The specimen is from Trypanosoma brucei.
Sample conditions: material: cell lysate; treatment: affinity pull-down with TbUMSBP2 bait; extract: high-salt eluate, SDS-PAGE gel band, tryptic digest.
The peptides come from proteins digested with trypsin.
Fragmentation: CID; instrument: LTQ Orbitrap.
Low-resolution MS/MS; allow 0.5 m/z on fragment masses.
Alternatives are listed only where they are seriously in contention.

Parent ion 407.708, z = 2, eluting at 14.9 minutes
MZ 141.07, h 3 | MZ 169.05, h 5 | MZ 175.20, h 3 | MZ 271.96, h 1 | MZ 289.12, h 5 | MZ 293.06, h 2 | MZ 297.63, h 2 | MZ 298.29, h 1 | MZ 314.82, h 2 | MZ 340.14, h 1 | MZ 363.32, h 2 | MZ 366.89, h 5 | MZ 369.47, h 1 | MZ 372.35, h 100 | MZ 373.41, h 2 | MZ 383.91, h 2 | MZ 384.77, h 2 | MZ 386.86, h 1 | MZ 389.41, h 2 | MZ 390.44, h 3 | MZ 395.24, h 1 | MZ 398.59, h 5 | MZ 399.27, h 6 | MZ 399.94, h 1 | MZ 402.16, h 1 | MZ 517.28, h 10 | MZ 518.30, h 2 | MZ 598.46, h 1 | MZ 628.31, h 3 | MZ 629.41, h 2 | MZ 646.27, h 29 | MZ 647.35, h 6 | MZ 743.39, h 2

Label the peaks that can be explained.
a2: 141.07
b2: 169.05
y1: 175.20
y2: 289.12
y6-H2O++: 363.32
y6++: 372.35
p-H2O++: 398.59
y4: 517.28
y4 isotope: 518.30
y5-H2O: 628.31
y5-H2O isotope: 629.41
y5: 646.27
y5 isotope: 647.35

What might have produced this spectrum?
APEDLNR
Chance of being right: 99%